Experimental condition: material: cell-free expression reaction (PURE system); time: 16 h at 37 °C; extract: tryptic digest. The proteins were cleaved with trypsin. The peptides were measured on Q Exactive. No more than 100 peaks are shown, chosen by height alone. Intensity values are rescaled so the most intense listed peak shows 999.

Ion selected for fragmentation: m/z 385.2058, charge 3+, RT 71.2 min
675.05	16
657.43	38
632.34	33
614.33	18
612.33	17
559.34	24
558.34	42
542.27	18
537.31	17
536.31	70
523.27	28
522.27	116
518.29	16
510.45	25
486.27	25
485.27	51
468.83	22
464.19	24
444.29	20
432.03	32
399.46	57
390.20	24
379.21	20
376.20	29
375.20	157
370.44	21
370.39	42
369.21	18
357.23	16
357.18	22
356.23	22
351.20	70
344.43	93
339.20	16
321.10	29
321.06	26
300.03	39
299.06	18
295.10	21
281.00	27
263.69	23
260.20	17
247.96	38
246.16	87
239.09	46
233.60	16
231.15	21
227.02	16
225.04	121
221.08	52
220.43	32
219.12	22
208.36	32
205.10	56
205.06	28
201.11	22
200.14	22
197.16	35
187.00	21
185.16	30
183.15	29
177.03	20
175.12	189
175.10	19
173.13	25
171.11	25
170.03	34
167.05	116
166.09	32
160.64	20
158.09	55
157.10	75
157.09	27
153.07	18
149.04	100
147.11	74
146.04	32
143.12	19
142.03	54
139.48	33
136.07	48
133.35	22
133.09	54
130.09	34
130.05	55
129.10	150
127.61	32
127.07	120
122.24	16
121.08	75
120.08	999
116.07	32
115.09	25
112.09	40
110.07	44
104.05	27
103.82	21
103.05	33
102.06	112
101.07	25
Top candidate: KNIEFFEAR (99%)
Molecular formula: C53H80N14O15
Share of listed intensity explained: 41%
From protein: Large ribosomal subunit protein bL9 (rplI, P0A7R3)
Location: 42-50
Neutral mass: 1152.596 Da
Interpreted peaks: y1+ (175.12) | y2+ (246.16) | y3+ (375.20) | y4+ (522.27) | b3+ (356.23) | b4+ (485.27) | b5+ (632.34) | b6++ (390.20) | y1-NH3+ (158.09) | y3-H2O+ (357.18) | b3-NH3+ (339.20) | b5-H2O+ (614.33) | imm(E) (102.06) | imm(R-NH3) (112.09) | imm(F) (120.08) | imm(F) isotope (121.08) | y3+ isotope (376.20) | y4+ isotope (523.27)